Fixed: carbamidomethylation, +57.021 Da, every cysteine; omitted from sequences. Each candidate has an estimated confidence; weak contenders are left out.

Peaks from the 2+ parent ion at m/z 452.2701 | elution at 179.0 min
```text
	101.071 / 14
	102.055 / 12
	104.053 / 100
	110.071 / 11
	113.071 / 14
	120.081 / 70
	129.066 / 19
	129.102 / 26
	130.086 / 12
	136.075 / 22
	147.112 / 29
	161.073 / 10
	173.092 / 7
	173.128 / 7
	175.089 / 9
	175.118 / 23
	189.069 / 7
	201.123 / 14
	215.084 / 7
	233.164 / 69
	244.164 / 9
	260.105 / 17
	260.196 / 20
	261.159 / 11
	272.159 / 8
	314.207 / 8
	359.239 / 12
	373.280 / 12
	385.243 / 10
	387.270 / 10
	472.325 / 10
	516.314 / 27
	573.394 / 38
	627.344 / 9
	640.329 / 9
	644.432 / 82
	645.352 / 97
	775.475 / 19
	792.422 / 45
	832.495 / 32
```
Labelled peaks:
a2: 101.071
Imm-M: 104.053
b2: 129.066
y1-H2O: 129.102
y1-NH3: 130.086
y1: 147.112
internal GM-CO: 161.073
internal SI-CO: 173.128
internal GM: 189.069
internal SI: 201.123
b3: 260.105
y2: 260.196
internal ASI: 272.159
y6-NH3 2+: 314.207
y3: 373.280
internal ASII: 385.243
y5: 573.394
y6: 644.432
y7: 775.475
y8: 832.495
Putative peptide: AGMASIILK, probability 99%
Modifications: none
Chemical formula: C40H74N10O11S
Mass error: -0.3 ppm
Intensity explained: 50%
Protein: Long-chain fatty acid transport protein 6 (SLC27A6, Q9Y2P4)
Species: Homo sapiens

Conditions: Species: Homo sapiens. Sample conditions: material: primary fallopian tube epithelial cells. The proteins were cleaved with trypsin. Fragmentation was done with HCD.